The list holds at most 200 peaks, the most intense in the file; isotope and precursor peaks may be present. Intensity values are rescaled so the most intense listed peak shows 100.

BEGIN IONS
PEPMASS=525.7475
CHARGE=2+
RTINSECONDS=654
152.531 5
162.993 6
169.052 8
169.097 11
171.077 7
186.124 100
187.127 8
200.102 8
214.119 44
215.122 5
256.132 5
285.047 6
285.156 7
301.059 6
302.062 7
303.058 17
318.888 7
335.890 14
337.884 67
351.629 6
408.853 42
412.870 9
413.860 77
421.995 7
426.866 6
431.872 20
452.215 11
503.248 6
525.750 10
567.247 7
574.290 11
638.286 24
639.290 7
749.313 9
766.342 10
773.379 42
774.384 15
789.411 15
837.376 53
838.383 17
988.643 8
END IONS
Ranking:
  NVAQADASM(ox)K	99%
Modified residues: oxidation on M9 | Elemental formula: C41H71N13O17S | Calculated monoisotopic mass: 1049.4812 Da | Bonds covered: 5 of 9 | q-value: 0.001 | Measured neutral mass: 1049.480 Da | Order taken from the database: N1-V2, A7-K10
Peak assignments:
| m/z | ion |
|---|---|
| 186.124 | a2 |
| 187.127 | a2 isotope |
| 214.119 | b2 |
| 215.122 | b2 isotope |
| 285.156 | b3 |
| 452.215 | y4 |
| 503.248 | y5-CH4SO |
| 525.750 | precursor 2+ |
| 567.247 | y5 |
| 638.286 | y6 |
| 639.290 | y6 isotope |
| 749.313 | y7-NH3 |
| 766.342 | y7 |
| 773.379 | y8-CH4SO |
| 774.384 | y8-CH4SO isotope |
| 837.376 | y8 |
| 838.383 | y8 isotope |

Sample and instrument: The specimen is from Nicotiana benthamiana. Agroinfiltrated leaves; biotin-labelled proteins enriched on streptavidin beads, or GFP-fusions immunoprecipitated with anti-GFP nanobody beads; on-bead or S-trap trypsin digestion; C18 nanoLC, Q Exactive Plus positive mode, top-10 DDA. Digest: trypsin. Acquired with HCD fragmentation.